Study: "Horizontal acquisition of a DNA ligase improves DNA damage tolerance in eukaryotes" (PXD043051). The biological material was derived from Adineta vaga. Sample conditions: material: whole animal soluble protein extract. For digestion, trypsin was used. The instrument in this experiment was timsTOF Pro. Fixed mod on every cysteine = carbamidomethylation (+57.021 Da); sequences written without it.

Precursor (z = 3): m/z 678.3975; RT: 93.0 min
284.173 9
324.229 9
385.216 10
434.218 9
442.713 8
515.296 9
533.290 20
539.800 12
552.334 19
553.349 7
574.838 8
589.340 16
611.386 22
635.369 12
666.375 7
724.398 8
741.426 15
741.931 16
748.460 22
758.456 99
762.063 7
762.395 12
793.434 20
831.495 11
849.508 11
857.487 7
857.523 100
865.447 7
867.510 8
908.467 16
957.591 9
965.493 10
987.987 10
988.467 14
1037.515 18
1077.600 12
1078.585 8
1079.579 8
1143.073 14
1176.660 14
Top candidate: LPIIDPVTNNVVFILTHK
ID confidence: fairly high
Precursor mass error: -0.7 ppm; Matched intensity: 56%; Bonds covered: 10 of 17; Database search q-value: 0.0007; Residues the ladder does not order: L1-I3, I4-D5, P6-V7, H17-K18
Ion assignments: {"y2": 284.173, "b3": 324.229, "y3": 385.216, "b5": 552.334, "y5": 611.386, "y13++": 741.426, "y13++ isotope": 741.931, "b7": 748.460, "y6": 758.456, "b8-H2O": 831.495, "b8": 849.508, "y7": 857.523, "b10": 1077.600, "b11": 1176.660}